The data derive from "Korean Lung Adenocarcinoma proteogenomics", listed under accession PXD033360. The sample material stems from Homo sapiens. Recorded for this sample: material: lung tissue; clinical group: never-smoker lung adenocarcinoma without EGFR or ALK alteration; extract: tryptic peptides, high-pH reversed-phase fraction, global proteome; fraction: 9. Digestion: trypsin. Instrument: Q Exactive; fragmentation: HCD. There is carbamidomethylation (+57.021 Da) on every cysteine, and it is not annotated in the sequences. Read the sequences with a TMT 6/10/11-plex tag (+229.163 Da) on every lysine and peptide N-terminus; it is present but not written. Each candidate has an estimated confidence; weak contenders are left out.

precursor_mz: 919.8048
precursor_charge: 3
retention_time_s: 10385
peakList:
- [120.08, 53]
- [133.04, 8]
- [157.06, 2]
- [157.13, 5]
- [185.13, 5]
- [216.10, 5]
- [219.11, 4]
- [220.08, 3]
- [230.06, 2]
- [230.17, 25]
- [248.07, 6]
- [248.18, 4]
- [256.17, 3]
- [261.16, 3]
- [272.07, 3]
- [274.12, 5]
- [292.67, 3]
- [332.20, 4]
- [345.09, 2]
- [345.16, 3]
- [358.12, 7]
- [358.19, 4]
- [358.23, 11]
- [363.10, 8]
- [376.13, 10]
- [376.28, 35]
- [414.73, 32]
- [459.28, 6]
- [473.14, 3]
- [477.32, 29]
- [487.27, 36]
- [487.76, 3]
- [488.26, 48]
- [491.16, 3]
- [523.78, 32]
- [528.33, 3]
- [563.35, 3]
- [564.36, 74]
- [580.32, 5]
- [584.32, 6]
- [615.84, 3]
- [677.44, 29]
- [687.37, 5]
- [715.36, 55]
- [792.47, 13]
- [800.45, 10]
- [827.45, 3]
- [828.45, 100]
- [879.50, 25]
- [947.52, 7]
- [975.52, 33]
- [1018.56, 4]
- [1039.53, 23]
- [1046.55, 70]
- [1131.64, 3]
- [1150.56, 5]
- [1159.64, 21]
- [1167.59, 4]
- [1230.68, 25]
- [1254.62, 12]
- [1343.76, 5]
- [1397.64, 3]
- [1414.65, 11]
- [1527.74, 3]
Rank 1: QEPMLFALAICSQCSDISTK
Estimated confidence: secure, 99%
Mods: only the fixed ones
Molecular formula: C113[13C]8H199N27[15N]2O37S3
Mass error: -1.0 ppm
Intensity explained: 84%
Cleavages seen: 19 of 19
Organism: Homo sapiens
Fragment ions: 120.08 -> F immonium | 133.04 -> C(cam) immonium | 157.13 -> int. AL-CO | 185.13 -> int. AL | 216.10 -> int. SQ | 219.11 -> int. FA | 220.08 -> int. CS-CO | 230.06 -> int. CS-H2O | 230.17 -> cleaved tag | 248.07 -> int. CS | 256.17 -> int. ALA | 261.16 -> int. LF | 274.12 -> int. IC | 332.20 -> int. LFA | 345.09 -> int. CSD-H2O | 345.16 -> int. AIC | 358.12 -> int. CSQ-H2O | 358.23 -> b_1 | 363.10 -> int. CSD | 376.13 -> int. CSQ | 376.28 -> y_1 | 459.28 -> a_2 | 477.32 -> y_2 | 487.27 -> b_2 | 491.16 -> int. QCSD | 564.36 -> y_3 | 584.32 -> b_3 | 677.44 -> y_4 | 687.37 -> a_4 | 715.36 -> b_4 | 792.47 -> y_5 | 800.45 -> a_5 | 828.45 -> b_5 | 879.50 -> y_6 | 947.52 -> a_6 | 975.52 -> b_6 | 1018.56 -> a_7 | 1039.53 -> y_7 | 1046.55 -> b_7 | 1131.64 -> a_8 | 1150.56 -> y_8-NH3 | 1159.64 -> b_8 | 1167.59 -> y_8 | 1230.68 -> b_9 | 1254.62 -> y_9 | 1343.76 -> b_10 | 1397.64 -> y_10-NH3 | 1414.65 -> y_10 | 1527.74 -> y_11